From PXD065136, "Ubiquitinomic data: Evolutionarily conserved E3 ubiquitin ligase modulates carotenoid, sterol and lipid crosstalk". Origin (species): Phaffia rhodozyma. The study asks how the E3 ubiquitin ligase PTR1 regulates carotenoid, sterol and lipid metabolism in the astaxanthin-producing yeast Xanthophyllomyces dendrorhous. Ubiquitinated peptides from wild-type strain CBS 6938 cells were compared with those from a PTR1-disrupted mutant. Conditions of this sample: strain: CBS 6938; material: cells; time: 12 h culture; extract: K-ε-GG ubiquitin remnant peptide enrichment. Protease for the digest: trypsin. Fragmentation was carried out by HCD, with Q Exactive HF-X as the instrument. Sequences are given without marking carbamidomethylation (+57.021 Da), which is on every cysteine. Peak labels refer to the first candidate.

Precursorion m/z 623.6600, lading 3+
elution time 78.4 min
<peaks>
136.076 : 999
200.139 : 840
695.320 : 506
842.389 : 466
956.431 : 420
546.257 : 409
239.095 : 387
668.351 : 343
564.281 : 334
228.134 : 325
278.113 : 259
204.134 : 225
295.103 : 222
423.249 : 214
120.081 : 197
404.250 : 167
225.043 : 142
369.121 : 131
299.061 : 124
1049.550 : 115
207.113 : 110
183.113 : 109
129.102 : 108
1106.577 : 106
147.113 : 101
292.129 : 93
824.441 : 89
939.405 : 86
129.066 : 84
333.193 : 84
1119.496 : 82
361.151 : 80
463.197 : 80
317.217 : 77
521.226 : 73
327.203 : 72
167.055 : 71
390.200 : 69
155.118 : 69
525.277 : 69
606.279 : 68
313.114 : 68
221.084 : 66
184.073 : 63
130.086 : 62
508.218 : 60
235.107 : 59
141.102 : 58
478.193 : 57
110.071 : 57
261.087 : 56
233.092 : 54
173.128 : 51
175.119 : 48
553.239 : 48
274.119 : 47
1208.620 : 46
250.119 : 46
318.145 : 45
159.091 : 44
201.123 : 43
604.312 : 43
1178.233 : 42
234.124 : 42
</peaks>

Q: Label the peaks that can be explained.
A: y1 +K (147.113), y2 +W (333.193), y5 +PTH (668.351), y7 +GV (824.441), y9 +PQ (1049.550), y9^2+ (525.277), y10 +G (1106.577), y11^2+ +T (604.312), b2 +NI (228.134), b3 +V (327.203), y1-H2O (129.102), y1-NH3 (130.086), a2 (200.139), imm(H) (110.071), imm(F) (120.081), imm(W) (159.091)

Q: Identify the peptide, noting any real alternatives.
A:
* NIVSFTTGPQGVPTHWK | confident
Another precursor seems to contribute: GAYNFMCSLGK [z=2] - b2 (129.066), y2 (204.134), b3 (292.129), y3 (317.217), y4 (404.250), b5 (553.239), y5 (564.281), y6 (695.320), y7 (842.389), y8 (956.431), y9 (1119.496)